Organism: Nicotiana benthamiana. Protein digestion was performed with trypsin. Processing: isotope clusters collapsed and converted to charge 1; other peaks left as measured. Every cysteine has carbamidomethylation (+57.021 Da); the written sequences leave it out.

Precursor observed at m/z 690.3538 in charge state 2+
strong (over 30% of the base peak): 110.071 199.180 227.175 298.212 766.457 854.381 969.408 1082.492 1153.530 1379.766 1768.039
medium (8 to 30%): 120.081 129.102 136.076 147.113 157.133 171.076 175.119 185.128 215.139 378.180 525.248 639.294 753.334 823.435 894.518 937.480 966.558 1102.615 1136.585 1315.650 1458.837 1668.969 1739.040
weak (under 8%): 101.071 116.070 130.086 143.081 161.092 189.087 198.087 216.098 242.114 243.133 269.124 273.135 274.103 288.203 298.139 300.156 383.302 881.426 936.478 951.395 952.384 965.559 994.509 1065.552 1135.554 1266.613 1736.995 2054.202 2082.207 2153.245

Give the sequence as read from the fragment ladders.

The precursor sits at m/z 690.3538 with charge 2+, so the neutral mass is 1378.693 Da.

Series: y; read from: C-terminus; start: water plus a proton (19.018):
y1 147.113: +128.095 = K
y3 378.180: +231.067 = a gap (could be A + C(+57.02), in either order)
y4 525.248: +147.068 = F
y5 639.294: +114.046 = N
y6 753.334: +114.040 = N
y7 854.381: +101.047 = T
y8 969.408: +115.027 = D
y9 1082.492: +113.084 = L/I
y10 1153.530: +71.038 = A
y11 1266.613: +113.083 = L/I
From the last y ion to the intact peptide (MH+): 113.09 = L/I

From a start of one proton (1.007), the b ions read from the N-terminal end:
b2 227.175: +226.168 = tentatively L/I + L/I
b3 298.212: +71.037 = A

Reading, N- to C-terminus: LLALDTNNF[gap 231.067]K (unresolved stretches are given as masses). L stands for leucine or isoleucine, which have the same mass.

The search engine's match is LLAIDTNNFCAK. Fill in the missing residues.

- C[Carbamidomethyl]A: calculated 231.068, observed 231.067
The peptide's calculated mass is 1378.691 Da.

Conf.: 99%
Annotation: 120.081: imm F, 129.102: y(1)-H2O+, 130.086: y(1)-NH3+, 147.113: y(1)+, 157.133: LA-CO internal, 185.128: LA internal, 198.087: TN-H2O internal, 199.180: a(2)+, 216.098: TN internal, 227.175: b(2)+, 298.212: b(3)+, 300.156: AID internal, 378.180: y(3)+, 525.248: y(4)+, 639.294: y(5)+, 753.334: y(6)+, 854.381: y(7)+, 951.395: y(8)-H2O+, 952.384: y(8)-NH3+, 969.408: y(8)+, 1082.492: y(9)+, 1153.530: y(10)+, 1266.613: y(11)+